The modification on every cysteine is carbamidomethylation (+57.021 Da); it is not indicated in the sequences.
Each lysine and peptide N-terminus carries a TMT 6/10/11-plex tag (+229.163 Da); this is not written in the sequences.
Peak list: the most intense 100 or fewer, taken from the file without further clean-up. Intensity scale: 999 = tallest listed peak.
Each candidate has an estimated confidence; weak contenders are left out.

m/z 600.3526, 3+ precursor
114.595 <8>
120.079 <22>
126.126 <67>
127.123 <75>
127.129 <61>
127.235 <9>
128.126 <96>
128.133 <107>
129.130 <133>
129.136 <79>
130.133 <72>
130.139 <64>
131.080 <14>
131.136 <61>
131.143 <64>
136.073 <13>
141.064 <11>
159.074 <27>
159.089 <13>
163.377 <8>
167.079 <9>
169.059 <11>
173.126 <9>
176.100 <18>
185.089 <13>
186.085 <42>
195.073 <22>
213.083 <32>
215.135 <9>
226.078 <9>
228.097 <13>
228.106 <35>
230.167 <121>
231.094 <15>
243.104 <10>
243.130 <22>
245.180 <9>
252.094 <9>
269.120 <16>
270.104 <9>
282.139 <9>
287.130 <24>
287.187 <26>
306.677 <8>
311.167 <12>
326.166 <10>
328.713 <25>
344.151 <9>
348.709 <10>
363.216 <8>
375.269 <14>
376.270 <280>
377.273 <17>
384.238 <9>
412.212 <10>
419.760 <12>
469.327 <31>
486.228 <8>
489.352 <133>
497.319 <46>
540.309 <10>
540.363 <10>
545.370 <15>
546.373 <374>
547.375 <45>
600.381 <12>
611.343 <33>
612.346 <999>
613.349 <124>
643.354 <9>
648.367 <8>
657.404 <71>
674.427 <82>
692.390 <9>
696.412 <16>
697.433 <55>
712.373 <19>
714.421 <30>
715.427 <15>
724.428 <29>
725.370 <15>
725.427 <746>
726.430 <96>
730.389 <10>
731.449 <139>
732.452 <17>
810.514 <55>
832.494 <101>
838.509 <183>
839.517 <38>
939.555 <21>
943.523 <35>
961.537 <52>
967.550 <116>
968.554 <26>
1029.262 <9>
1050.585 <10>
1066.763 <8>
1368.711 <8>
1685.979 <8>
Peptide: GPLDLIETGQGLK
Certainty: secure, 99%
Mass error: -13.7 ppm | Share of listed intensity explained: 90% | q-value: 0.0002 | Organism: Mus musculus | Observed mass: 1798.036 Da
Peaks accounted for:
376.270,y1
489.352,y2
245.180,y2^2+
546.373,y3
674.427,y4
731.449,y5
832.494,y6
961.537,y7
287.187,b1
384.238,b2
497.319,b3
612.346,b4
725.427,b5
838.509,b6
967.550,b7
657.404,y4-NH3
714.421,y5-NH3
943.523,y7-H2O
643.354,y10-NH3^2+
1050.585,b8-H2O
469.327,a3
697.433,a5
810.514,a6
939.555,a7
131.080,internal-TG-CO
141.064,internal-TG-H2O
159.074,internal-TG
186.085,internal-GQ
213.083,internal-ET-H2O
215.135,internal-IE-CO
231.094,internal-ET
243.104,internal-GQG
243.130,internal-IE
269.120,internal-TGQ-H2O
287.130,internal-TGQ
326.166,internal-PLD
344.151,internal-TGQG
230.167,whole tag
126.126,reporter ion
127.123,reporter ion
127.129,reporter ion
128.126,reporter ion
128.133,reporter ion
129.130,reporter ion
129.136,reporter ion
130.133,reporter ion
130.139,reporter ion
131.136,reporter ion
131.143,reporter ion
377.273,y1 M+1
547.375,y3 M+1
613.349,b4 M+1
715.427,y5-NH3 M+1
726.430,b5 M+1
732.452,y5 M+1
839.517,b6 M+1
968.554,b7 M+1

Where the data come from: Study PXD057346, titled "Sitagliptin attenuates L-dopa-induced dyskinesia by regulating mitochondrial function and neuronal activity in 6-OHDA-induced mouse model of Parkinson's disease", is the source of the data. This sample is of Mus musculus origin. Sample conditions: run type: fraction series; material: striatum; mixed conditions: vehicle + L-dopa and sitagliptin + L-dopa; fraction: fraction 07. Digest: trypsin. These are HCD spectra acquired on Orbitrap Exploris 240.